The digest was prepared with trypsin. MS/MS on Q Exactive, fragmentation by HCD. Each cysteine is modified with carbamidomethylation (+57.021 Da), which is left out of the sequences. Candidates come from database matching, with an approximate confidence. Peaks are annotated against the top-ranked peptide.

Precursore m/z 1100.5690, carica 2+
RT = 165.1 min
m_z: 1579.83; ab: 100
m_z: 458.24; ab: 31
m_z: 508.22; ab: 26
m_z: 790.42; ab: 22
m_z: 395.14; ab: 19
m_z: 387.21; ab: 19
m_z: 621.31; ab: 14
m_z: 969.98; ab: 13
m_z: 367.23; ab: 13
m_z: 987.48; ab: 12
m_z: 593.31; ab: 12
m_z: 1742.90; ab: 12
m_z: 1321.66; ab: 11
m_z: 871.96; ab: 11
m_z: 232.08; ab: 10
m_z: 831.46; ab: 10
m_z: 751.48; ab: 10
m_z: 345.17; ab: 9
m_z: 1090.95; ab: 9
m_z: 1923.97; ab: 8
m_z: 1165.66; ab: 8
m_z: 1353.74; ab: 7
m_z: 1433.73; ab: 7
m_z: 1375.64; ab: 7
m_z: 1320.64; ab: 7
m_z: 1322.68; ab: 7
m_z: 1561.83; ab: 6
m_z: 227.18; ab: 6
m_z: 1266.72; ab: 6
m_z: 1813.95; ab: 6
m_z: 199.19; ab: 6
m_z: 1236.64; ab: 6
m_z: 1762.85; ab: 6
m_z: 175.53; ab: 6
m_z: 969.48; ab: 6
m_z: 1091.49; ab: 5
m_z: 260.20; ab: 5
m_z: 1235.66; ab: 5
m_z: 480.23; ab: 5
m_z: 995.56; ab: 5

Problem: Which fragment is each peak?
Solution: 751.48 (y6) | 995.56 (y8 +ED) | 1165.66 (y10 +GL) | 1266.72 (y11 +T) | 1353.74 (y12 +S) | 1579.83 (y14 +PE) | 790.42 (y14++) | 1742.90 (y15 +Y) | 871.96 (y15++) | 1813.95 (y16 +A) | 987.48 (y17++ +C) | 387.21 (b3 +IIC) | 458.24 (b4 +A) | 621.31 (b5 +Y) | 1561.83 (y14-H2O) | 593.31 (a5) | 395.14 (internal-CAY) | 508.22 (internal-ICAY)

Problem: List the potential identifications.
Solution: IICAYPESTGLEDHLQIIK
Confidence in the match: high

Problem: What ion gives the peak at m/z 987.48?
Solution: The signal at m/z 987.48 corresponds to y17++, namely the last 17 residues (CAYPESTGLEDHLQIIK), charge 2+.

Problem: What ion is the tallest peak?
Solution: mz=1579.83; ion=y14; description=the last 14 residues (PESTGLEDHLQIIK), charge 1+

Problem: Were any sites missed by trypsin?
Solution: It has none.

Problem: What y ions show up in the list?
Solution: y6, y8, y10, y11, y12, y14, y15, y16 and y17.